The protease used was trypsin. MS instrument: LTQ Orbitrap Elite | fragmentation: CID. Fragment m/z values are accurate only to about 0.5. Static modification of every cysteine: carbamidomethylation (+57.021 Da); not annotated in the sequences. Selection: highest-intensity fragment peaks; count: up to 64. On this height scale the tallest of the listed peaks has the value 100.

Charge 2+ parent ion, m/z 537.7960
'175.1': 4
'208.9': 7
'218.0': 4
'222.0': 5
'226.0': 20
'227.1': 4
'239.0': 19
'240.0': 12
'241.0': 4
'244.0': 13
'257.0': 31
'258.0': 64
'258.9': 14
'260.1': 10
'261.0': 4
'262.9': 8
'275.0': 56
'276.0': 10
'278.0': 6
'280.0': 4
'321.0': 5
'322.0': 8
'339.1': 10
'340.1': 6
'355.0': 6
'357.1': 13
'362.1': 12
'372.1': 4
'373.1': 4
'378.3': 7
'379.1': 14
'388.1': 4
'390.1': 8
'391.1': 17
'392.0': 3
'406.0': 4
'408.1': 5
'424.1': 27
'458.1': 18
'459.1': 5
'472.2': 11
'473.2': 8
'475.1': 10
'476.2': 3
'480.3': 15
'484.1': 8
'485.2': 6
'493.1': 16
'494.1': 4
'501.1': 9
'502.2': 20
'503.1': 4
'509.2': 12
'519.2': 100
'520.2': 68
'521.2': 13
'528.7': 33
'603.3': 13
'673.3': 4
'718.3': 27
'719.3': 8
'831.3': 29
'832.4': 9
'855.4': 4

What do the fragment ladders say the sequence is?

The 2+ precursor ion, m/z 537.7960, has neutral mass 1073.577 Da.

The y ions, taken from the C-terminus, build up from water plus a proton (19.018):
y2 275.0: +256.0 = possibly K/Q + K/Q
y3 362.1: +87.1 = S
y4 475.1: +113.0 = L/I
y5 603.3: +128.2 = K/Q
y6 718.3: +115.0 = D
y7 831.3: +113.0 = L/I
Beyond the last y ion, up to the whole peptide (MH+): 243.3 = a gap (could be D + K/Q, or E + N, or G + W, or R + S, in either order)

The b ions, taken from the N-terminus, build up from a proton (1.007):
b2 244.0: +243.0 = a gap (could be D + K/Q, or E + N, or G + W, or R + S, in either order)
b3 357.1: +113.1 = L/I
b4 472.2: +115.1 = D

These singly charged ions give only part of the sequence: <243.0>LD(K/Q)LS<256.0>. Leu and Ile weigh the same, so both are written L.

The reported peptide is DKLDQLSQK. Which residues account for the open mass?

DK weighs 243.122, for the gap of 243.0.
QK weighs 256.154, for the gap of 256.0.
Total: 1073.572 Da calculated, 1073.577 Da from the precursor.

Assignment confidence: 99%
Interpreted peaks: 275.0 (y2); 362.1 (y3); 475.1 (y4); 603.3 (y5); 718.3 (y6); 831.3 (y7); 480.3 (y8 2+); 244.0 (b2); 357.1 (b3); 472.2 (b4); 257.0 (y2-H2O); 226.0 (b2-H2O); 339.1 (b3-H2O); 528.7 (parent-H2O 2+); 476.2 (y4 isotope); 719.3 (y6 isotope); 832.4 (y7 isotope)